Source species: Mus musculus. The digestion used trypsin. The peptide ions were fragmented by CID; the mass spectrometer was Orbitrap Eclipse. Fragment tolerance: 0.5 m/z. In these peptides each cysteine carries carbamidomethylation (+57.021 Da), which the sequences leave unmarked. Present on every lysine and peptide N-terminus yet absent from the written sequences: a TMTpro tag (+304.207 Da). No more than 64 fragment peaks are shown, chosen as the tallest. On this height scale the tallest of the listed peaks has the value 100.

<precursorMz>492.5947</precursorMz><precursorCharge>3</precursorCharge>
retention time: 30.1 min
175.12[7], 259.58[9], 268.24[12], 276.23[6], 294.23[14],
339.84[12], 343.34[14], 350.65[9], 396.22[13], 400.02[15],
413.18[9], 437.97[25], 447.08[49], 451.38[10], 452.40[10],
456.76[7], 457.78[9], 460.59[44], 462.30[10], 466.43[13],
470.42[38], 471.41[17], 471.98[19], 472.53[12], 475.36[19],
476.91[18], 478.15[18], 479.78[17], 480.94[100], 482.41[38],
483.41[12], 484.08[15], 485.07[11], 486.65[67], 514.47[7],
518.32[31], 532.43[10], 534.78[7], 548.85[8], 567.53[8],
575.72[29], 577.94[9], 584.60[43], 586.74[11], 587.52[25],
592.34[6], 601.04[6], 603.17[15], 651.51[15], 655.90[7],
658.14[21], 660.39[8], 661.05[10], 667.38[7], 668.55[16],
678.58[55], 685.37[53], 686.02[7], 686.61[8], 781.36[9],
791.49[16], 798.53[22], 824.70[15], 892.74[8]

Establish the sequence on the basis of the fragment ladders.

Precursor (3+) at m/z 492.5947: neutral mass 1474.762 Da.

From a start of water plus a proton (19.018), the y ions read from the C-terminal end:
y1 175.12: +156.10 = R
y2 276.23: +101.11 = T
y3 413.18: +136.95 = H
y4 470.42: +57.24 = G
y5 584.60: +114.18 = N
y6 685.37: +100.77 = T
y7 798.53: +113.16 = L/I
The gap from the last y ion to the whole peptide (MH+) is 677.24, which corresponds to residues not identified by this step

We read the b series from the N-terminus, starting from a proton (1.007):
b(n) 518.32: +517.31 = a gap consistent with G + R, or N + V, after taking off the terminal +304.21
b(n) 678.58: +160.26 = C(+57.02)
b(n) 791.49: +112.91 = L/I
b(n) 892.74: +101.25 = T

Combined: [gap 517.31]CLTNGHTR. These steps give only the mass of each gap. Any L could be I.

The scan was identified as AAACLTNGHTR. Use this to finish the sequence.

[TMTpro]-AAA weighs 517.318, for the gap of 517.31.
Calculated mass 1474.764 Da; observed 1474.762 Da.

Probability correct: 0.99
Fragment matches: y1 175.12; y2 276.23; y6^2+ 343.34; b5^2+ or y3-NH3 396.22; y7^2+ 400.02; y3 413.18; b6-H2O^2+ 437.97; b6^2+ 447.08; y4 470.42; y8^2+ 479.78; prec-H2O^3+ 486.65; b3 518.32; b8^2+ 532.43; y5 584.60; b9^2+ 601.04; b10^2+ 651.51; b4-H2O 660.39; y6-H2O 667.38; b4 678.58; y6 685.37; b5 791.49; y7 798.53; b6 892.74